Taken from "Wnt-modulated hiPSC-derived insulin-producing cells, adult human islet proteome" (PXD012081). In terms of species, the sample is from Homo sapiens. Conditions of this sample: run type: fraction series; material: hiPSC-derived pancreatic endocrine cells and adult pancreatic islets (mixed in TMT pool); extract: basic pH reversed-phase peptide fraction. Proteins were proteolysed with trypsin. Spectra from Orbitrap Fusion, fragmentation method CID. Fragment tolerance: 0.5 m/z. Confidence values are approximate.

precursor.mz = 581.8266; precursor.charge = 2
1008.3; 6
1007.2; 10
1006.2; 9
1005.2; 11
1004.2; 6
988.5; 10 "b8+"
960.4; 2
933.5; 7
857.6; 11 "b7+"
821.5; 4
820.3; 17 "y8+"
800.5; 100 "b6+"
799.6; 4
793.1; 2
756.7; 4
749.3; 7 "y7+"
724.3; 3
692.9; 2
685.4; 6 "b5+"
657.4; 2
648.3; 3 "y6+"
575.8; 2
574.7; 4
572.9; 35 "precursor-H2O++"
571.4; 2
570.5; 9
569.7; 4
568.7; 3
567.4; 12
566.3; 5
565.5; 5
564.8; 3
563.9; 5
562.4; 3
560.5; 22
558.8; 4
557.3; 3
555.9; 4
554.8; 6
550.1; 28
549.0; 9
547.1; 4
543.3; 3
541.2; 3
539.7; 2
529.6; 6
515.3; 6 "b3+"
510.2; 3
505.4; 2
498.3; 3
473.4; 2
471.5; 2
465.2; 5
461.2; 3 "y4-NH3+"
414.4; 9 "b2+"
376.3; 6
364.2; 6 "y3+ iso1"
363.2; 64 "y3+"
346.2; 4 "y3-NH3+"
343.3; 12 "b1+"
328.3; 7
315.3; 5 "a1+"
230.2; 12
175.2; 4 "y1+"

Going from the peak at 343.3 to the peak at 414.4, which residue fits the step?
A difference of 71.1 is observed; it matches alanine (A), residue mass 71.0.

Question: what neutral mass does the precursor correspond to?
1161.639 Da. Working: subtract the proton mass 1.00728 from the m/z, then multiply by 2.

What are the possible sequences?
(+229.16)-LATGLDGMR
Posterior probability: 99%

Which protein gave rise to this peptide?
Opioid-binding protein/cell adhesion molecule (OPCML, Q14982), residues 263 to 271.

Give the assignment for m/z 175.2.
Peak at m/z 175.2, assigned y1+: the last residue (R), charge 1+.

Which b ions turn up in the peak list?
b1, b2, b3, b5, b6, b7 and b8.